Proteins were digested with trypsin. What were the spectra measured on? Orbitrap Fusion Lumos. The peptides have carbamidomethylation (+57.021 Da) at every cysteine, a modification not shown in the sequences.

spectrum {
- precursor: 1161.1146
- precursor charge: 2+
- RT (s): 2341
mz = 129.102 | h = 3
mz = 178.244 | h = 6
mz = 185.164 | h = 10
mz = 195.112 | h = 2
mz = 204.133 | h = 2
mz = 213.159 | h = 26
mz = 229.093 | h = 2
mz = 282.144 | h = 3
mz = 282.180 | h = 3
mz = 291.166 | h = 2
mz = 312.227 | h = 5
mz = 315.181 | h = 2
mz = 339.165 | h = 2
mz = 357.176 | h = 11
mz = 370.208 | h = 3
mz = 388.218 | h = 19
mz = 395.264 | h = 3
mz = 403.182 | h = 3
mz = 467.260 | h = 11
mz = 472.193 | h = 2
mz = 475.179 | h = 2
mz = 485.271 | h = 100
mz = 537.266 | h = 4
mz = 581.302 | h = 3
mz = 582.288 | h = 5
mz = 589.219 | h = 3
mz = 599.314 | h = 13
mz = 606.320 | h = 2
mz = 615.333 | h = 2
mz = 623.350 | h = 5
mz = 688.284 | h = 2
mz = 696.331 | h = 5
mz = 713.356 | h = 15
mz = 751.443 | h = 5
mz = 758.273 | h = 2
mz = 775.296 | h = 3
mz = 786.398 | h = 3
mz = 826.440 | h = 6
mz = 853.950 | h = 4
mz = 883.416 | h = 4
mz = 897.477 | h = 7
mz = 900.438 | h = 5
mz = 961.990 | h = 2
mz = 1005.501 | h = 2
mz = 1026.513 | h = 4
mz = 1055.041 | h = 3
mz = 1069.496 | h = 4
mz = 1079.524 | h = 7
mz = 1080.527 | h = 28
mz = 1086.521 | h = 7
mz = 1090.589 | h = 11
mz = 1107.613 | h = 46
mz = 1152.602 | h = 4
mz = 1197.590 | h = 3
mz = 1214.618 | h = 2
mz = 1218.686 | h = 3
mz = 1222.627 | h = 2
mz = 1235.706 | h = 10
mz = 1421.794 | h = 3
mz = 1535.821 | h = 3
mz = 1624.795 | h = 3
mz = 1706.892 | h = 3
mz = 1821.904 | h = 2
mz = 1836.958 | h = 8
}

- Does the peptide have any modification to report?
  Nope.

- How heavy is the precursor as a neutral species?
  The expression (m/z − 1.00728) × 2 evaluates to 2320.215 Da.

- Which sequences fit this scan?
  VLVSTDGNNWKPLAINNPPSGK (prob. 99%)

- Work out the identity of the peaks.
  204.13 -> y2; 291.17 -> y3; 388.22 -> y4; 485.27 -> y5; 599.31 -> y6; 713.36 -> y7; 826.44 -> y8; 897.48 -> y9; 1107.61 -> y11; 1235.71 -> y12; 1421.79 -> y13; 1535.82 -> y14; 1706.89 -> y16; 853.95 -> y16²⁺; 961.99 -> y18²⁺; 1005.50 -> y19²⁺; 1055.04 -> y20²⁺; 213.16 -> b2; 312.23 -> b3; 615.33 -> b6; 786.40 -> b8; 900.44 -> b9; 1086.52 -> b10; 1214.62 -> b11; 1836.96 -> b17; 129.10 -> y1-H2O; 370.21 -> y4-H2O; 467.26 -> y5-H2O; 581.30 -> y6-H2O; 582.29 -> y6-NH3; 696.33 -> y7-NH3; 1090.59 -> y11-NH3; 1218.69 -> y12-NH3; 883.42 -> b9-NH3; 1069.50 -> b10-NH3; 1197.59 -> b11-NH3; 185.16 -> a2; 1152.60 -> p-NH3²⁺; 195.11 -> int(PP); 229.09 -> int(NN); 282.14 -> int(PPS); 282.18 -> int(PLA); 315.18 -> int(WK); 339.17 -> int(PPSG); 395.26 -> int(PLAI); 403.18 -> int(VSTD); 472.19 -> int(GNNW); 623.35 -> int(PLAINN)

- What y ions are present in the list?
  y2, y3, y4, y5, y6, y7, y8, y9, y11, y12, y13, y14, y16, y18, y19 and y20.

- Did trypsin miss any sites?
  No missed cleavages.

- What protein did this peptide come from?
  DNA-binding protein (CUC04_01980, A0A2G9IEU9), residues 261 to 282 (not unique: other genes encoding it, 9).